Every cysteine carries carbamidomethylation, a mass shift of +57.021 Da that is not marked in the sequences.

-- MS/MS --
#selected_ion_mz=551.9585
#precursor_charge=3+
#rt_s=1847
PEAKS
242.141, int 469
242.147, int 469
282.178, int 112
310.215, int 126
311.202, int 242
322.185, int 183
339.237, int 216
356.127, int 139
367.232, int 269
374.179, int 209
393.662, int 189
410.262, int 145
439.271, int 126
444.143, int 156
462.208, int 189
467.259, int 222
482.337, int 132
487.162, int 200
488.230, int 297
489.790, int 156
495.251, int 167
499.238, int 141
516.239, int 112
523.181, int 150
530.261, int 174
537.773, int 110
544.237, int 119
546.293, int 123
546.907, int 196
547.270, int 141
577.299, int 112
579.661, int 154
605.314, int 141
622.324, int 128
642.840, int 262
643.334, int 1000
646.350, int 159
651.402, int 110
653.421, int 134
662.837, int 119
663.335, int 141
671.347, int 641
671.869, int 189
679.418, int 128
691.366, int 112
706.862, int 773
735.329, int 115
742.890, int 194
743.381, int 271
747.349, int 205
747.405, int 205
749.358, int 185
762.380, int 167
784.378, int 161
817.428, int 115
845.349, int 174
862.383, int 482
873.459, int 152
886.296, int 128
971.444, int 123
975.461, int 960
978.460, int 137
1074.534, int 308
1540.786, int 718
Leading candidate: IGAAGPIVIDNSSHFR [0.99]
PTMs: none; Formula: C73H116N22O22; Theoretical neutral mass: 1652.8635 Da; Intensity explained: 47%; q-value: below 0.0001; Stretches of unproven order: G2-A3, N11-H14, F15-R16
Fragment ions: b3 = 242.147 | y2 = 322.185 | internal GPIV = 367.232 | y6++ = 374.179 | b6 = 467.259 | y8++ = 488.230 | y9++ = 537.773 | prec-NH3+++ = 546.293 | y11++ = 642.840 | y12-NH3++ = 662.837 | y12-NH3++ M+1 = 663.335 | y12++ = 671.347 | b8 = 679.418 | y13++ = 706.862 | y6 = 747.349 | y15-NH3++ = 762.380 | y7-NH3 = 845.349 | y7 = 862.383 | y8 = 975.461 | y9 = 1074.534 | y15 = 1540.786

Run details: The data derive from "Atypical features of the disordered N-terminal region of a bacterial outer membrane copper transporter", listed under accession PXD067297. Origin (species): Caulobacter vibrioides NA1000. Sample conditions: strain: NA1000; medium: PYE. Digestion was done with trypsin. Instrument: timsTOF Pro.